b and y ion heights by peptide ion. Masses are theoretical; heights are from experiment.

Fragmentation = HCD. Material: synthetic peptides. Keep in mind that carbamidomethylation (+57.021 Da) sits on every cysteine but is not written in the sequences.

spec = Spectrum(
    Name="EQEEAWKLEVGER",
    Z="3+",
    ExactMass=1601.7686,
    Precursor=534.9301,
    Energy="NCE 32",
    peakList={175.119: (32, "y_1+"), 230.629: (4, "y_4++"), 258.108: (7, "b_2+"), 304.162: (4, "y_2+"), 351.693: (2, "y_6++"), 361.183: (66, "y_3+"), 387.151: (5, "b_3+"), 415.740: (58, "y_7++"), 460.251: (82, "y_4+"), 508.780: (38, "y_8++"), 544.298: (44, "y_9++"), 587.231: (1, "b_5+"), 589.294: (83, "y_5+"), 608.820: (37, "y_10++"), 673.341: (60, "y_11++"), 702.378: (100, "y_6+"), 830.473: (34, "y_7+"), 1016.552: (8, "y_8+"), 1087.589: (3, "y_9+")}
)

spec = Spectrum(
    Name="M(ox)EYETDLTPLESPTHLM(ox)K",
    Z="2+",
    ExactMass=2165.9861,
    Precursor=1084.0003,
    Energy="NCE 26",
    peakList={277.085: (20, "b_2+"), 294.148: (5, "y_2+"), 407.232: (3, "y_3+"), 440.149: (27, "b_3+"), 544.291: (5, "y_4+"), 569.191: (17, "b_4+"), 670.239: (7, "b_5+"), 742.392: (15, "y_6+"), 785.266: (17, "b_6+"), 829.424: (20, "y_7+"), 898.350: (10, "b_7+"), 945.961: (7, "y_16++"), 958.466: (7, "y_8+"), 999.398: (22, "b_8+"), 1071.550: (3, "y_9+"), 1168.603: (100, "y_10+"), 1269.651: (32, "y_11+"), 1382.735: (12, "y_12+"), 1497.762: (10, "y_13+"), 1598.809: (10, "y_14+"), 1727.852: (3, "y_15+")}
)

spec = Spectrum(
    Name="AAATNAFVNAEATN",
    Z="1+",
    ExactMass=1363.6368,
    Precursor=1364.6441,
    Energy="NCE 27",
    peakList={429.209: (23, "b_5+"), 500.246: (58, "b_6+"), 647.315: (69, "b_7+"), 718.337: (38, "y_7+"), 746.383: (77, "b_8+"), 860.426: (37, "b_9+"), 865.405: (10, "y_8+"), 931.463: (100, "b_10+"), 1060.506: (45, "b_11+"), 1131.543: (18, "b_12+"), 1232.591: (15, "b_13+")}
)

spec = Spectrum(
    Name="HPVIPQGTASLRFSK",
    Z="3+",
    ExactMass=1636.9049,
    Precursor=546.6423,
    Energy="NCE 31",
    peakList={147.113: (18, "y_1+"), 234.145: (5, "y_2+"), 235.119: (31, "b_2+"), 272.666: (2, "b_5++"), 325.703: (1, "y_5++"), 334.187: (5, "b_3+"), 336.695: (9, "b_6++"), 365.206: (10, "b_7++"), 369.219: (8, "y_6++"), 381.213: (2, "y_3+"), 404.737: (12, "y_7++"), 415.730: (4, "b_8++"), 447.271: (57, "b_4+"), 455.261: (13, "y_8++"), 483.772: (12, "y_9++"), 537.314: (6, "y_4+"), 544.324: (7, "b_5+"), 547.801: (4, "y_10++"), 596.328: (100, "y_11++"), 629.357: (2, "b_12++"), 650.398: (9, "y_5+"), 652.870: (28, "y_12++"), 672.383: (8, "b_6+"), 702.404: (8, "y_13++"), 702.891: (6, "b_13++"), 729.404: (14, "b_7+"), 737.430: (41, "y_6+"), 746.407: (9, "b_14++"), 750.930: (48, "y_14++"), 808.468: (35, "y_7+"), 830.452: (4, "b_8+"), 909.515: (12, "y_8+"), 966.537: (34, "y_9+"), 1094.595: (3, "y_10+"), 1191.648: (27, "y_11+")}
)

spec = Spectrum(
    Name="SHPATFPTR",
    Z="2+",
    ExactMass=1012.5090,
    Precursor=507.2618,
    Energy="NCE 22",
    peakList={225.098: (74, "b_2+"), 322.151: (1, "b_3+"), 393.188: (1, "b_4+"), 395.216: (11, "y_7++"), 463.746: (2, "y_8++"), 520.288: (1, "y_4+"), 621.336: (3, "y_5+"), 692.373: (2, "y_6+"), 789.425: (100, "y_7+")}
)

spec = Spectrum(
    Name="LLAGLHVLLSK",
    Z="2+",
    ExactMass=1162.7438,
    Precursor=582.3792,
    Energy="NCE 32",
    peakList={147.113: (30, "y_1+"), 227.175: (62, "b_2+"), 234.145: (27, "y_2+"), 298.213: (8, "b_3+"), 347.229: (12, "y_3+"), 348.724: (11, "y_6++"), 355.234: (14, "b_4+"), 405.266: (3, "y_7++"), 433.777: (19, "y_8++"), 460.313: (15, "y_4+"), 468.318: (3, "b_5+"), 469.295: (78, "y_9++"), 525.837: (48, "y_10++"), 559.381: (15, "y_5+"), 605.377: (8, "b_6+"), 696.440: (35, "y_6+"), 704.445: (33, "b_7+"), 809.524: (8, "y_7+"), 817.529: (13, "b_8+"), 866.546: (34, "y_8+"), 930.614: (9, "b_9+"), 937.583: (100, "y_9+"), 1017.646: (4, "b_10+"), 1050.667: (9, "y_10+")}
)